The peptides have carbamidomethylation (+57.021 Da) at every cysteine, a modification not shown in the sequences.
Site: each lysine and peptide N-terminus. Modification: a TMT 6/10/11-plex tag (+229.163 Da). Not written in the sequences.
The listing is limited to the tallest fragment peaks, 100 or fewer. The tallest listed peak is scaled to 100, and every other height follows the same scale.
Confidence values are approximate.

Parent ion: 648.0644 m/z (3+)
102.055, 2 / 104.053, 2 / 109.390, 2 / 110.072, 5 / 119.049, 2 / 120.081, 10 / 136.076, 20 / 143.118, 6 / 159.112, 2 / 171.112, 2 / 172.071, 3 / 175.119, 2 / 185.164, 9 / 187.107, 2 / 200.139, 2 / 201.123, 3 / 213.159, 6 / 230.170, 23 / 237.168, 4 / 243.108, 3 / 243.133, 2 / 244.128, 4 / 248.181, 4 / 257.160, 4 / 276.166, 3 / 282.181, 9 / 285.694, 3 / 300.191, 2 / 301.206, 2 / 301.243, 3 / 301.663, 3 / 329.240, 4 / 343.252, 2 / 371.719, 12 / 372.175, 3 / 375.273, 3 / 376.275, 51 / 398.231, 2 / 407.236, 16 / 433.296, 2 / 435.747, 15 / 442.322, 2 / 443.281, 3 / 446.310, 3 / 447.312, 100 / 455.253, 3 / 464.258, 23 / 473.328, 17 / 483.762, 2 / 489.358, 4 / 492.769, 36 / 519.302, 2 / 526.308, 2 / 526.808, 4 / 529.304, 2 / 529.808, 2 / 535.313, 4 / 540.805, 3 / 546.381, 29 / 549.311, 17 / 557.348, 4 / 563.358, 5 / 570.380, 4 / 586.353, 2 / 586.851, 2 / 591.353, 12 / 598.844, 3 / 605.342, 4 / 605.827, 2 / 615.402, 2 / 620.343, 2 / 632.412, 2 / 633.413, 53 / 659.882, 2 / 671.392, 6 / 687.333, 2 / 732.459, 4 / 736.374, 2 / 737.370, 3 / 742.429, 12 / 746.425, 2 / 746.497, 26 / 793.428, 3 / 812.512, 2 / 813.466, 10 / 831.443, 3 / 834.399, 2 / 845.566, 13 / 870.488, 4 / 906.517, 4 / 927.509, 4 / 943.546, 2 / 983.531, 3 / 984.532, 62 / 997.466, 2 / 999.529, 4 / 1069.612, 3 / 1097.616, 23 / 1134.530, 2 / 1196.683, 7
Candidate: LVDNAAGGGIVLSVAK
Match confidence: 99%
Calculated monoisotopic mass: 1941.1665 Da; Matched intensity: 58%; Measured neutral mass: 1941.171 Da; Order not fixed by the main ion series: none
Identified fragments: 376.28 = y1, 447.31 = y2, 546.38 = y3, 633.41 = y4, 746.50 = y5, 845.57 = y6, 343.25 = b1, 442.32 = b2, 557.35 = b3, 671.39 = b4, 742.43 = b5, 813.47 = b6, 870.49 = b7, 927.51 = b8, 984.53 = b9, 1097.62 = b10, 1196.68 = b11, 615.40 = y4-H2O, 143.12 = internal GI-CO, 159.11 = internal SV-CO, 171.11 = internal GI, 172.07 = internal GGG, 185.16 = internal IV-CO, 187.11 = internal SV, 201.12 = internal LS, 213.16 = internal IV, 243.11 = internal AGGG, 282.18 = internal VLS-H2O, 300.19 = internal VLS, 230.17 = tag ion

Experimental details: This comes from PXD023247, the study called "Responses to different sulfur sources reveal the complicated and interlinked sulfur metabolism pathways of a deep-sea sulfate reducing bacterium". Sample from Oceanidesulfovibrio marinus. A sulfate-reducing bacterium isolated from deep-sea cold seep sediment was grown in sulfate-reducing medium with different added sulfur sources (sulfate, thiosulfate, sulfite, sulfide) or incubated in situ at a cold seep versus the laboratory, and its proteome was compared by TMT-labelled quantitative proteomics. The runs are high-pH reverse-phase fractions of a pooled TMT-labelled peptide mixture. Conditions of this sample: run type: fraction series; strain: CS1; material: cells. The digestion used trypsin. Acquisition details: instrument Q Exactive Plus, fragmentation HCD.